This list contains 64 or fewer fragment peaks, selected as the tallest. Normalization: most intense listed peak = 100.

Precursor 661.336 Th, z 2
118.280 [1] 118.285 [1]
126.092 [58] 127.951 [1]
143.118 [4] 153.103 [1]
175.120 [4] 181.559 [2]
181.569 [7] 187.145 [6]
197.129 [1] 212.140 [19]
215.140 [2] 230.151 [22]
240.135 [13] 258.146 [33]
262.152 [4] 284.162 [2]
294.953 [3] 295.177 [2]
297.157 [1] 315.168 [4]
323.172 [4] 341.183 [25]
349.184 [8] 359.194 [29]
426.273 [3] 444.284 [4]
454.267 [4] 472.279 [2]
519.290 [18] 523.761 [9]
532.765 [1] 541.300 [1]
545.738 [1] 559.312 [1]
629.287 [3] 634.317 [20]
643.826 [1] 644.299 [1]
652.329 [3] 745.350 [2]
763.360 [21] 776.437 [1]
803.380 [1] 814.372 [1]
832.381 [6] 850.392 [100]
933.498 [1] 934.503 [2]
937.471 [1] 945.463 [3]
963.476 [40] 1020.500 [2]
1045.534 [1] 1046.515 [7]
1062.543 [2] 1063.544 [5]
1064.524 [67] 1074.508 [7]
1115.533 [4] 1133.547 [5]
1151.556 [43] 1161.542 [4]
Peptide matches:
- K[+42.0106]STLSEDK[+42.0106]SSR, fairly confident
Chemical formula: C53H92N16O23; Theoretical neutral mass: 1320.6521 Da; Share of listed intensity explained: 86%; Taxon: Saccharomyces cerevisiae
Peak assignments:
imm(K(ac)-NH3) 126.09
a1 143.12
y1 175.12
internal TL-CO 187.15
internal TL-H2O 197.13
internal TL 215.14
a2 230.15
b2-H2O 240.14
b2 258.15
y2 262.15
b3-H2O 341.18
y3 349.18
b3 359.19
a4 444.28
b4-H2O 454.27
b4 472.28
y4 519.29
y9-H2O^2 523.76
y9^2 532.77
b5-H2O 541.30
b5 559.31
y5 634.32
parent-H2O^2 652.33
y6-H2O 745.35
y6 763.36
b7 803.38
y7-H2O 832.38
y7 850.39
y8-H2O 945.46
y8 963.48
y9-H2O 1046.52
y9 1064.52
y10-H2O 1133.55
y10 1151.56

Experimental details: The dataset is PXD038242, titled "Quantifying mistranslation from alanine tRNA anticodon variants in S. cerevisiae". This sample is of Saccharomyces cerevisiae origin. Recorded for this sample: material: cells; medium: medium lacking leucine and uracil. Digestion was done with trypsin. Acquisition details: instrument Orbitrap Eclipse, fragmentation HCD.